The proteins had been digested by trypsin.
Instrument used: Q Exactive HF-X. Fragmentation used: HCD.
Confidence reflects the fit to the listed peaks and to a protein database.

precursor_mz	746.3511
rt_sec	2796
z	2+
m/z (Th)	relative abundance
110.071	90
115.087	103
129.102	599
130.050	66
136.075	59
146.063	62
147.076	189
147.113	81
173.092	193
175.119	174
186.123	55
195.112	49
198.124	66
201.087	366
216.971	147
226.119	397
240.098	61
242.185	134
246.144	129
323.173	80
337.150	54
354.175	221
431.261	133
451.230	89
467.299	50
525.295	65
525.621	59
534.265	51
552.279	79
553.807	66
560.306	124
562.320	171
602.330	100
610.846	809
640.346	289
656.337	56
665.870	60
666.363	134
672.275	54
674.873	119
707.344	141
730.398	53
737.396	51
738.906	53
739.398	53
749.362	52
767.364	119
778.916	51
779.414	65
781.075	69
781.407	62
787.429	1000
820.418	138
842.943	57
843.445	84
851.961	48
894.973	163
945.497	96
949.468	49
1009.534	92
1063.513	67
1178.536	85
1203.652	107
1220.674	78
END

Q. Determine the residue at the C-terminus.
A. Glutamine (Q)

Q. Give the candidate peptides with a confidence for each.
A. {"AELDNELM(ox)EGKVQ": 0.99}

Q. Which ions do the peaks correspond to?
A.
* 130.050 = y1-NH3
* 147.076 = y1
* 173.092 = a2
* 201.087 = b2
* 246.144 = y2
* 354.175 = y6++
* 431.261 = y4
* 560.306 = y5
* 672.275 = b6
* 707.344 = y6
* 767.364 = b7-H2O
* 820.418 = y7
* 949.468 = y8
* 1063.513 = y9
* 1178.536 = y10

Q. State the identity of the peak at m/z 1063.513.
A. The peak at m/z 1063.513 is y9: the last 9 residues (NELMEGKVQ), charge 1+.